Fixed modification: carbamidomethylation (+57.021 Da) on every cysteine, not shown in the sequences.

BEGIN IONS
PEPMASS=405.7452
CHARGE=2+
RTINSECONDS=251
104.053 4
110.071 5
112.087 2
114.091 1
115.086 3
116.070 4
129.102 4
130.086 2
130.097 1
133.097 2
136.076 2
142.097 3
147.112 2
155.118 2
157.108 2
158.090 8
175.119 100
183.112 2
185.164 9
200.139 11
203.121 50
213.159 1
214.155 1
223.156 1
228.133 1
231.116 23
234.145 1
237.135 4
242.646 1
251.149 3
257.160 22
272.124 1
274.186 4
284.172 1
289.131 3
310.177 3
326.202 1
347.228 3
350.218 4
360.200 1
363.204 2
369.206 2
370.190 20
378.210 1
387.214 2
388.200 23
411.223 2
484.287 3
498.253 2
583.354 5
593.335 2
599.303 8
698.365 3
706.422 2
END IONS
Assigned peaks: y1 +K = 147.112, y2 +S = 234.145, y3 +L = 347.228, y4 +H = 484.287, y4 2+ = 242.646, y5 +V = 583.354, b2 +NI = 228.133, y1-H2O = 129.102, y1-NH3 = 130.086, b3-NH3 = 310.177, a2 = 200.139, imm H = 110.071
Peptide: NIVHLSK, probability 0.90
Mass error: -0.1 ppm; Bonds covered: 5 of 6; Order taken from the database: N1-I2

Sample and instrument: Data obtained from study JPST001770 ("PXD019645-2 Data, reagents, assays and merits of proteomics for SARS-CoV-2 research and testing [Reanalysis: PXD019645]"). Enzymatic digestion was performed using trypsin. Data were collected on Orbitrap Fusion Lumos.